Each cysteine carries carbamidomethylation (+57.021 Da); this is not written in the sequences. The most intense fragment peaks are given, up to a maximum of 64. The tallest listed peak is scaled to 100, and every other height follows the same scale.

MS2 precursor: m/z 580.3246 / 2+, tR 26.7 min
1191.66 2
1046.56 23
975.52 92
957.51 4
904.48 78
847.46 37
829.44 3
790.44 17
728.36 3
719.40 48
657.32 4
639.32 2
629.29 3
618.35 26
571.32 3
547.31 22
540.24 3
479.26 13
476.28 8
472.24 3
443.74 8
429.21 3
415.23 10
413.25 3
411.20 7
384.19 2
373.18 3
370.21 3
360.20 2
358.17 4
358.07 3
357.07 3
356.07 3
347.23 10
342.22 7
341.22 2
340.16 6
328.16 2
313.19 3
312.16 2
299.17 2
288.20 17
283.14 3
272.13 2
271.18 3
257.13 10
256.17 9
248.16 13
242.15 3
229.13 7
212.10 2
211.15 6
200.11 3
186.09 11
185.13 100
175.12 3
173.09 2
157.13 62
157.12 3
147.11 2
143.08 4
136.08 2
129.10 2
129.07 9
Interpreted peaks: y1 (147.11) | y2 (248.16) | y3 (347.23) | y4 (476.28) | y5 (547.31) | y6 (618.35) | y7 (719.40) | y7²⁺ (360.20) | y8 (790.44) | y9 (847.46) | y10 (904.48) | y11 (975.52) | y12 (1046.56) | b2 (185.13) | b3 (256.17) | b4 (313.19) | b5 (370.21) | y1-H2O (129.10) | y9-H2O (829.44) | y9-H2O²⁺ (415.23) | y10-H2O²⁺ (443.74) | y11-H2O (957.51) | y11-H2O²⁺ (479.26) | a2 (157.13) | a5 (342.22) | precursor-H2O²⁺ (571.32) | internal AG (129.07) | internal AA (143.08) | internal AT (173.09) | internal AGG (186.09) | internal AAG (200.11) | internal AAGG (257.13) | internal AAE (272.13) | internal TAAE (373.18)
Top candidate: LAAGGATAAEVTK (0.99)
Modifications: none | Calculated monoisotopic mass: 1158.6245 Da | Mass error: +8.8 ppm | Matched intensity: 85% | Taxon: Homo sapiens | Order not shown by the fragments: none

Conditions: Sample source (organism): Homo sapiens. These are HCD spectra.